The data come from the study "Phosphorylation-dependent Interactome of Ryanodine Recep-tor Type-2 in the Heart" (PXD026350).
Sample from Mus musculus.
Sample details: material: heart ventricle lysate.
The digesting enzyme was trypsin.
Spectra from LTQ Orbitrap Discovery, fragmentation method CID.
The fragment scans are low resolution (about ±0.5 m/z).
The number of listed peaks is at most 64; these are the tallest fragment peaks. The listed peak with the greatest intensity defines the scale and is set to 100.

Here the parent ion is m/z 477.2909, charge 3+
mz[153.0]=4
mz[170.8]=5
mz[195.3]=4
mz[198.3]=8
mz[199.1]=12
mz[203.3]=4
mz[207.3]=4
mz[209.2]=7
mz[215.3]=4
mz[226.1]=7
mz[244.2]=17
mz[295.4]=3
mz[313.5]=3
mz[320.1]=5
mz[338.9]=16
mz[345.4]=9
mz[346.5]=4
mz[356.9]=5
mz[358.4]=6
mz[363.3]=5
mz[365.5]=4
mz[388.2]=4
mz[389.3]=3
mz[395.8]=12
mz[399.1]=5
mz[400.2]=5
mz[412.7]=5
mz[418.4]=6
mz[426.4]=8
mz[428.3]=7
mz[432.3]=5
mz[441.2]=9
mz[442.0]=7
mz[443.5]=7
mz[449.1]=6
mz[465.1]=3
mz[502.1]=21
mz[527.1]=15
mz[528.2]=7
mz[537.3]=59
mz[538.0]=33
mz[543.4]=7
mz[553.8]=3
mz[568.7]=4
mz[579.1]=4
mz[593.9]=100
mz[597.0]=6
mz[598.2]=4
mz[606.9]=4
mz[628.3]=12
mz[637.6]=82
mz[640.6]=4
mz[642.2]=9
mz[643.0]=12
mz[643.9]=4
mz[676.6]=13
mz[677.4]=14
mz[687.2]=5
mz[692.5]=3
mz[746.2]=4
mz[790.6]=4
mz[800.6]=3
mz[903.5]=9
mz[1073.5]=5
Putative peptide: [+57.0215]-VSLAVLNPYIKR [good]
Mods: carbamidomethylation on the N-terminus; Matched intensity: 54%; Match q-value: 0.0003; Species: Mus musculus; Measured neutral mass: 1428.851 Da; Order not fixed by the main ion series: Y9-R12
Peak labels: b2-H2O (226.1), b2 (244.2), y5++ (338.9), y6++ (395.8), b8++ (426.4), b4 (428.3), y8++ (502.1), y9++ (537.3), y10++ (593.9), b11++ or y11-H2O++ (628.3), y11++ (637.6), y5 (676.6), y6 (790.6), y7 (903.5)